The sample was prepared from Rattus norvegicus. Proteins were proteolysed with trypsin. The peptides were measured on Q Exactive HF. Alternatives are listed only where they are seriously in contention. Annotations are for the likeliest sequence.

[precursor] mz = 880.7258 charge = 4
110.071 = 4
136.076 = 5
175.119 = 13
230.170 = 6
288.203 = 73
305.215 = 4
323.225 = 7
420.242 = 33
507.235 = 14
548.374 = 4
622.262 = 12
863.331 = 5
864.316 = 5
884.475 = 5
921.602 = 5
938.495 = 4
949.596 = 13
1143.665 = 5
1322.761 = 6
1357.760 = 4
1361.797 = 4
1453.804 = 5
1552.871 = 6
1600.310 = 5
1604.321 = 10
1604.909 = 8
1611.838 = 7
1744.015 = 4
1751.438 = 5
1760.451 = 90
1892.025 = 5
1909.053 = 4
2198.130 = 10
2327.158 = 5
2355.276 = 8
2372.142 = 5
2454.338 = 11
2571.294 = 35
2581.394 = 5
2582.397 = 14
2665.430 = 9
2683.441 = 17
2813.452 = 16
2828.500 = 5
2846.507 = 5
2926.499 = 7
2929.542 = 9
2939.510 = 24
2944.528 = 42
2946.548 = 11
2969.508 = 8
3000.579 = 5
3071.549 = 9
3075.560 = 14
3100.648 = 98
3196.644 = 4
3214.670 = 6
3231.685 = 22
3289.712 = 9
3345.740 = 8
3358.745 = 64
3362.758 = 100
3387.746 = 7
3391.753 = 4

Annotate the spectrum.
- 175.12: y1
- 288.20: y2
- 938.50: y8
- 1611.84: y14
- 884.48: y15^2
- 2198.13: y19
- 2327.16: y20
- 2571.29: y22
- 3100.65: y24
- 420.24: b1
- 949.60: b3
- 1322.76: b6
- 1453.80: b7
- 1552.87: b8
- 1909.05: b11
- 2355.28: b15
- 2454.34: b16
- 2582.40: b17
- 2683.44: b18
- 2846.51: b19
- 1892.03: b11-NH3
- 2665.43: b18-H2O
- 2828.50: b19-H2O
- 2929.54: b20-H2O
- 3000.58: b21-H2O
- 3214.67: b23-H2O
- 921.60: a3
- 1760.45: prec^2
- 136.08: imm Y
- 305.22: intact tag

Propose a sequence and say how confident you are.
* [+304.2071]-DPK[+304.2071]PFEMVAERPVSYVQTYTAVDIR: 0.99

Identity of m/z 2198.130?
mz=2198.130; ion=y19; description=the last 19 residues (MVAERPVSYVQTYTAVDIR), charge 1+

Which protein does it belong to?
Protein ZNF365 (Znf365, Q5PQS2), residues 112 to 136; it is shared, with other genes numbering 1.

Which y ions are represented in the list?
y1, y2, y8, y14, y15, y19, y20, y22 and y24.